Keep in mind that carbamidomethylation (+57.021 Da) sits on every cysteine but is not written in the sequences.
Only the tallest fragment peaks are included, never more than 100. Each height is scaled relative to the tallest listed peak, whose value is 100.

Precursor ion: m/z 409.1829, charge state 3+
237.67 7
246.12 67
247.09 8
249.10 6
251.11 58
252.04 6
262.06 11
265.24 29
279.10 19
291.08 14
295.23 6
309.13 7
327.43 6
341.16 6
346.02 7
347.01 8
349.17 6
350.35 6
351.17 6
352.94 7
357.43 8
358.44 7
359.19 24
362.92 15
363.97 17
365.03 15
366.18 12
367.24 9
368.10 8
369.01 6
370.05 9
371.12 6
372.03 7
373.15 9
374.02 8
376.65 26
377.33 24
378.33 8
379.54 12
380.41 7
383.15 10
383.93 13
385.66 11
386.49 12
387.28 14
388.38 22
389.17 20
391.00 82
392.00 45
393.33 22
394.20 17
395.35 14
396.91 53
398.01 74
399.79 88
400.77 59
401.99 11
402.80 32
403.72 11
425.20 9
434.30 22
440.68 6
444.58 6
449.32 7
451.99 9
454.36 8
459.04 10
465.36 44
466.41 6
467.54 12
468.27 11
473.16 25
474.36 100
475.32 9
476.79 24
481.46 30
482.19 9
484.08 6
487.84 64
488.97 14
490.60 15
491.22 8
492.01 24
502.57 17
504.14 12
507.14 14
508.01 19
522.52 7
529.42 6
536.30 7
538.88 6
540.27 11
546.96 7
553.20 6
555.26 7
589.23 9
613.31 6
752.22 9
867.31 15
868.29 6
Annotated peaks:
mz,ion
246.12,y2 +AR
377.33,y3 +M
376.65,y6++ +IFD
867.31,y7 +D
434.30,y7++
508.01,y8++ +M(ox)
474.36,b4
341.16,b3-H2O
425.20,b7++ or y7-H2O++
378.33,y3 isotope
475.32,b4 isotope
868.29,y7 isotope
ID: NPM(ox)DIFDMAR, probability 95%
Formula: C51H80N14O17S2
Mass error: +0.1 ppm
Intensity explained: 17%
Bonds covered: 5 of 9
Organism: Mus musculus

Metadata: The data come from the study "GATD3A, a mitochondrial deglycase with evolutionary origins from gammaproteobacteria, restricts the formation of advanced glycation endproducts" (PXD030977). Material from Mus musculus was analysed. Experimental condition: strain: C57BL/6J; material: heart left ventricle mitochondria; genotype: Gatd3a FLAG knock-in (homozygous); extract: anti-FLAG co-immunoprecipitation of GATD3A. The protein sample was treated with trypsin for digestion. Spectra were acquired by CID fragmentation; the instrument was Orbitrap Fusion Lumos. Low-resolution MS/MS; allow 0.5 m/z on fragment masses.